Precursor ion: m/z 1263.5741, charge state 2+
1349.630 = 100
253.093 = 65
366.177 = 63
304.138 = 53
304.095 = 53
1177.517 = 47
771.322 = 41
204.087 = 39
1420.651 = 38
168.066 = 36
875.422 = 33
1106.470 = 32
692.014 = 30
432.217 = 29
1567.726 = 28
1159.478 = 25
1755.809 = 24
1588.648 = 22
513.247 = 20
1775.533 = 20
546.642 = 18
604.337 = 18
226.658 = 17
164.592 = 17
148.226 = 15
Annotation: 253.09 -> b(2); 366.18 -> b(3); 432.22 -> y(3); 513.25 -> b(4); 771.32 -> b(6); 875.42 -> y(7); 1106.47 -> b(9); 1177.52 -> b(10); 1349.63 -> y(11); 1420.65 -> y(12); 1567.73 -> y(13); 1755.81 -> y(15)
Interpretation: DHLFEESTFAPYVDNISEEQR
Match confidence: very likely, 90%
Elemental formula: C111H160N28O40; Precursor error: -0.4 ppm; Explained intensity: 59%; Bonds covered: 9 of 20; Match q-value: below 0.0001; Protein: Reticulon (RTN1, E1BP30); Location: 252-272; Observed mass: 2525.134 Da; Order not fixed by the main ion series: D1-H2, S7-T8, P11-D14, N15-E18, E19-R21

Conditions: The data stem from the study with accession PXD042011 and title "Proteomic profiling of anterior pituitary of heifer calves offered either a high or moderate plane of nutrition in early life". The analysed material came from Bos taurus. Recorded for this sample: material: anterior pituitary; treatment: high plane of nutrition; time: 21 weeks of age. Proteins were subjected to digestion with trypsin. Acquired on Q Exactive HF with HCD.